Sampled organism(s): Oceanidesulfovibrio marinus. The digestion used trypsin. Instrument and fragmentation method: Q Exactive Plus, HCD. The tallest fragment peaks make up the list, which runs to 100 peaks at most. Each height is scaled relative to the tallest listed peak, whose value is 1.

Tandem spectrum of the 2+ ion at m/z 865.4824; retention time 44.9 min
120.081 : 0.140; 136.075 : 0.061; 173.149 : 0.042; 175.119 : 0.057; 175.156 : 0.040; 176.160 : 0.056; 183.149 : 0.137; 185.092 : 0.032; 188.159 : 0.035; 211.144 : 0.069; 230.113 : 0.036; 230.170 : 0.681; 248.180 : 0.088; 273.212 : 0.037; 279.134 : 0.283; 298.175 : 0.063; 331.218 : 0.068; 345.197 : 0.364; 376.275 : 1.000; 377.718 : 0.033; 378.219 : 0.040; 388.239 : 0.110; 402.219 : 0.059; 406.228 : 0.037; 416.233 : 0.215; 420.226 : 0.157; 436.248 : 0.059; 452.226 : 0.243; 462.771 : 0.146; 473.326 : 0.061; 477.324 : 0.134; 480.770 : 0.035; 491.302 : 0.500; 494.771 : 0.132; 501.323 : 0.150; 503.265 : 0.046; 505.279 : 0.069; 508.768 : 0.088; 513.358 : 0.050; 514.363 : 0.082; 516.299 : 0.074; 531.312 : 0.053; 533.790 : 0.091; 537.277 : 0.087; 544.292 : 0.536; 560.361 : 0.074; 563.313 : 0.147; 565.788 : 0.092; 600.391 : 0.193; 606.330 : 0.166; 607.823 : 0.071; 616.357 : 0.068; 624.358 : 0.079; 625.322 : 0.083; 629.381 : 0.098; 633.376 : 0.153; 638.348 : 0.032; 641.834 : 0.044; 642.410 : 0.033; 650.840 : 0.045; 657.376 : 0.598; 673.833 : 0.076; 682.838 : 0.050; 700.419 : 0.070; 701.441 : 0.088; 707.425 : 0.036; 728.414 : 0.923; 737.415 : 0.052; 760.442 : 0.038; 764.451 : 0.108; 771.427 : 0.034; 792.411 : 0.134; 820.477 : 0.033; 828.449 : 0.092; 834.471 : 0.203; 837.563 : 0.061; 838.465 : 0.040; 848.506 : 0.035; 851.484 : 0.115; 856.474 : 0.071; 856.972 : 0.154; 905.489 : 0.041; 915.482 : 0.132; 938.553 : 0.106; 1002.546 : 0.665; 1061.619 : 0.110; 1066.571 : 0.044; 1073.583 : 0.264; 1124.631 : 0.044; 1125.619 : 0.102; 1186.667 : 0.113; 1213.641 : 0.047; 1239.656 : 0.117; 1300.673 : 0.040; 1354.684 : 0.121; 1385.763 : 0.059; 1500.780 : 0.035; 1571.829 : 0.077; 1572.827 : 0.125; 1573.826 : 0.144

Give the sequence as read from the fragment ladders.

Neutral precursor mass: 1728.950 Da, from m/z 865.4824 at charge 2+.

y-ion series, C-terminus onward, starting at 19.018 (water plus a proton):
y1 376.275: +357.257 = K(+229.16)
y2 491.302: +115.027 = D
y3 606.330: +115.028 = D
y4 792.411: +186.081 = W
y5 905.489: +113.078 = L/I
y6 1002.546: +97.057 = P
y7 1073.583: +71.037 = A
y8 1186.667: +113.084 = L/I
y10 1385.763: +199.096 = possibly A + Q
Spacing between the final y ion and MH+: 344.19 = D with the terminal +229.16

Reading from the N-terminal end, the b series starts at a proton (1.007):
b1 345.197: +344.190 = D with the terminal +229.16
b2 416.233: +71.036 = A
b3 544.292: +128.059 = Q
b4 657.376: +113.084 = L/I
b5 728.414: +71.038 = A
b7 938.553: +210.139 = possibly L/I + P
b8 1124.631: +186.078 = W
b9 1239.656: +115.025 = D
b10 1354.684: +115.028 = D
Delta mass, final b ion to full peptide (MH+ minus water): 357.26 = K(+229.16)

This spectrum was matched to (+229.16)-DAQLAPLWDDK(+229.16), which has a computed mass of 1728.945 Da. Note that the steps do not separate L from I.

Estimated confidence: very high
Matched peaks:
m/z 183.15: int. PL-CO
m/z 211.14: int. PL
m/z 230.17: tag ion
m/z 345.20: b1
m/z 376.28: y1
m/z 388.24: a2
m/z 416.23: b2
m/z 491.30: y2
m/z 516.30: a3
m/z 544.29: b3
m/z 606.33: y3
m/z 629.38: a4
m/z 657.38: b4
m/z 700.42: a5
m/z 728.41: b5
m/z 792.41: y4
m/z 856.47: p-H2O++
m/z 856.97: p-NH3++
m/z 905.49: y5
m/z 938.55: b7
m/z 1002.55: y6
m/z 1073.58: y7
m/z 1124.63: b8
m/z 1186.67: y8
m/z 1239.66: b9
m/z 1354.68: b10
m/z 1385.76: y10